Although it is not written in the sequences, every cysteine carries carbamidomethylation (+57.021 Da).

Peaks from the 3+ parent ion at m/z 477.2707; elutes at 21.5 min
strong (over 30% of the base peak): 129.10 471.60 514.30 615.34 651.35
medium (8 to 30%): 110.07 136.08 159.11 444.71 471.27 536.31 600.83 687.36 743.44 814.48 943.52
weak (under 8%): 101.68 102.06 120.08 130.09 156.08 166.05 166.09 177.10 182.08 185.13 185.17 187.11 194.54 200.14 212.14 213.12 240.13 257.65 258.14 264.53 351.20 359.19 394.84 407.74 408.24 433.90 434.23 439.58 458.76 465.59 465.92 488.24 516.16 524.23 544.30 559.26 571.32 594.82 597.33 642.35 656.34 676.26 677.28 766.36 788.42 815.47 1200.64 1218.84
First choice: KTEKEAKTPREL, probability 99%
Elemental formula: C61H108N18O21
Error: -2.4 ppm
Intensity explained: 54%
Source protein: Microtubule-associated protein 1S (MAP1S, Q66K74)
Protein's organism: Homo sapiens
Measured neutral mass: 1428.790 Da
Stretches of unproven order: P9-L12
Peak assignments:
514.30 → y4
651.35 → y11++
471.60 → precursor-NH3+++
615.34 → y5
536.31 → y9++
600.83 → y10++
943.52 → y8
471.27 → precursor-H2O+++
743.44 → y6
814.48 → y7
687.36 → b6
642.35 → y11-H2O++
200.14 → internal AK
359.19 → b3
407.74 → y7++
212.14 → b2-H2O
408.24 → b7++
488.24 → internal TEKE
458.76 → b8++
240.13 → internal EK-H2O
258.14 → internal EK
102.06 → E immonium
815.47 → b7
597.33 → y5-H2O
257.65 → y4++
1200.64 → y10
213.12 → b2-NH3

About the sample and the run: Organism: Homo sapiens. Precursors were fragmented using HCD.